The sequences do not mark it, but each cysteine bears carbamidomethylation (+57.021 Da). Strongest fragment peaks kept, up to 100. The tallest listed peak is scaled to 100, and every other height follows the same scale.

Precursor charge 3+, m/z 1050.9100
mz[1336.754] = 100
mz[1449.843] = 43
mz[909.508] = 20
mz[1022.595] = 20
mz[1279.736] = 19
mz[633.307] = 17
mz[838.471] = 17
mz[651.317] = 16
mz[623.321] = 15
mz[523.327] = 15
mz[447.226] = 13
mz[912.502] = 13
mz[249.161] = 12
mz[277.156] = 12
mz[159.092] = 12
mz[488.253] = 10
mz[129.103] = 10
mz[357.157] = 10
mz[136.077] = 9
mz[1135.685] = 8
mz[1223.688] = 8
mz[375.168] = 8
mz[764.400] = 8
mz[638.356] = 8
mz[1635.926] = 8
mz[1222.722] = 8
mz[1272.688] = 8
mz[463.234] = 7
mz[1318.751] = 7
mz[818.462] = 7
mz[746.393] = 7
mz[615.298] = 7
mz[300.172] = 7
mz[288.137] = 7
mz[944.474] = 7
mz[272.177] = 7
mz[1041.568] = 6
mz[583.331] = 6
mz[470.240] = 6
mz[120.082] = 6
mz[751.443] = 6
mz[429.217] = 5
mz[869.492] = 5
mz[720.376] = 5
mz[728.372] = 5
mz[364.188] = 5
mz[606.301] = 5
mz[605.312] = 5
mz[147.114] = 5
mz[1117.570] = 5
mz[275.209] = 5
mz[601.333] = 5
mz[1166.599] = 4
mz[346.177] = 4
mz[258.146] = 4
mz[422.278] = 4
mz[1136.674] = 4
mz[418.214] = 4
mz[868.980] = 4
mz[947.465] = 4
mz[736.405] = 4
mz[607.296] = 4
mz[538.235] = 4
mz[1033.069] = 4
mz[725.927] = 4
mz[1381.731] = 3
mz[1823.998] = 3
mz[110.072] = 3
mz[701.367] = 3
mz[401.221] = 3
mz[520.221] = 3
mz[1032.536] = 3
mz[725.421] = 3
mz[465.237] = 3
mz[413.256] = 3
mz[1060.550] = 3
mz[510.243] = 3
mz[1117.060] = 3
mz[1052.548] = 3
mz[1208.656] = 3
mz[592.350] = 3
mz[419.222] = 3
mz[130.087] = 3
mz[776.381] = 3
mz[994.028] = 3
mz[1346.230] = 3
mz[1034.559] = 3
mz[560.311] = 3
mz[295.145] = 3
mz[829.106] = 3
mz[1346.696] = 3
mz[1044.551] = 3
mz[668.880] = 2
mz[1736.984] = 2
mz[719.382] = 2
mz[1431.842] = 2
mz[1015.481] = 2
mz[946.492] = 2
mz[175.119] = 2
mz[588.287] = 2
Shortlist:
#1 IRISAPQERLYSTWIGGSILASLDTFKK: 0.90
Modifications: none; Precursor error: -4.9 ppm; Explained intensity: 64%; Bond coverage: 18 of 27; Protein match: Alpha-centractin (ACTR1A, P61163); Location: 328-355; Taxon: Homo sapiens; Precursor neutral mass: 3149.708 Da; Residues the ladder does not order: I1-L10
Peak identities: 120.08 [immonium F] | 129.10 [y1-H2O] | 130.09 [y1-NH3] | 136.08 [immonium Y] | 147.11 [y1] | 159.09 [immonium W] | 249.16 [int LY-CO] | 258.15 [int GSI] | 272.18 [int WI-CO] | 275.21 [y2] | 277.16 [int LY] | 288.14 [int TW] | 300.17 [int WI] | 346.18 [int LYS-H2O] | 357.16 [int STW-H2O] | 364.19 [int LYS] | 375.17 [int STW] | 401.22 [int TWI] | 422.28 [y3] | 465.24 [int LYST] | 488.25 [int STWI] | 523.33 [y4] | 538.24 [int YSTW] | 638.36 [y5] | 668.88 [y13^2+] | 725.42 [y14^2+] | 725.93 [y14^2+ isotope] | 751.44 [y6] | 818.46 [y15^2+] | 838.47 [y7] | 868.98 [y16^2+] | 909.51 [y8] | 912.50 [y17^2+] | 994.03 [y18^2+] | 1022.60 [y9] | 1041.57 [y19-H2O^2+] | 1135.69 [y10] | 1222.72 [y11] | 1279.74 [y12] | 1318.75 [y13-H2O] | 1336.75 [y13] | 1431.84 [y14-H2O] | 1449.84 [y14] | 1635.93 [y15] | 1736.98 [y16] | 1824.00 [y17]

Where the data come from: Species sampled: Homo sapiens. The peptides come from proteins digested with trypsin. Fragmentation type: HCD.